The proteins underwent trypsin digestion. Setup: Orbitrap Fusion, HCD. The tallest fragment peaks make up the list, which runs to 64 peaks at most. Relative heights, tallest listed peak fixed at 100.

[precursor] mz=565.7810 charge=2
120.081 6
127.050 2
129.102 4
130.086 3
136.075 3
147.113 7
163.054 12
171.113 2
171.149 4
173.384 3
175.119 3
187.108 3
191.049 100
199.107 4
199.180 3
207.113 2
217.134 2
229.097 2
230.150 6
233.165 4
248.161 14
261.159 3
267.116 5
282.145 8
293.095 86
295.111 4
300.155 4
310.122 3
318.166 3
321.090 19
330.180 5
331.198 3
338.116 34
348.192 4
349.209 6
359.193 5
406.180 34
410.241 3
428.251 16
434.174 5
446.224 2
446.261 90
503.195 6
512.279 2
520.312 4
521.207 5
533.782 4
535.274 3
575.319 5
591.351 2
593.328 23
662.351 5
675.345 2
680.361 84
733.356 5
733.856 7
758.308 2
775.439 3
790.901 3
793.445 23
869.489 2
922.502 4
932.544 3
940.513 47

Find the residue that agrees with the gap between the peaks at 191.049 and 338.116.
The gap amounts to 147.067; the matching residue is phenylalanine (F) at residue mass 147.068.

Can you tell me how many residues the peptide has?
Number of residues: 9.

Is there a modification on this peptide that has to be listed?
Yes, modified as follows: carbamylation on the N-terminus and oxidation on M1.

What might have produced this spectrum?
[+43.0058]-M[+15.9949]FLSFPTTK
How sure: very likely

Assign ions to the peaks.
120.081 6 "immonium F"
127.050 2 "?"
129.102 4 "y1-H2O"
130.086 3 "y1-NH3"
136.075 3 "?"
147.113 7 "y1"
163.054 12 "a1"
171.113 2 "int. PT-CO"
171.149 4 "?"
173.384 3 "?"
175.119 3 "?"
187.108 3 "?"
191.049 100 "b1"
199.107 4 "int. PT"
199.180 3 "?"
207.113 2 "?"
217.134 2 "?"
229.097 2 "?"
230.150 6 "y2-H2O"
233.165 4 "int. FL-CO"
248.161 14 "y2"
261.159 3 "int. FL"
267.116 5 "?"
282.145 8 "int. PTT-H2O"
293.095 86 "?"
295.111 4 "?"
300.155 4 "int. PTT"
310.122 3 "a2"
318.166 3 "?"
321.090 19 "?"
330.180 5 "int. FLS-H2O"
331.198 3 "y3-H2O"
338.116 34 "b2"
348.192 4 "int. FLS"
349.209 6 "y3"
359.193 5 "?"
406.180 34 "?"
410.241 3 "?"
428.251 16 "y4-H2O"
434.174 5 "?"
446.224 2 "?"
446.261 90 "y4"
503.195 6 "?"
512.279 2 "?"
520.312 4 "?"
521.207 5 "?"
533.782 4 "prec-CH4SO^2+"
535.274 3 "?"
575.319 5 "y5-H2O"
591.351 2 "?"
593.328 23 "y5"
662.351 5 "y6-H2O"
675.345 2 "?"
680.361 84 "y6"
733.356 5 "?"
733.856 7 "?"
758.308 2 "?"
775.439 3 "y7-H2O"
790.901 3 "?"
793.445 23 "y7"
869.489 2 "?"
922.502 4 "y8-H2O"
932.544 3 "?"
940.513 47 "y8"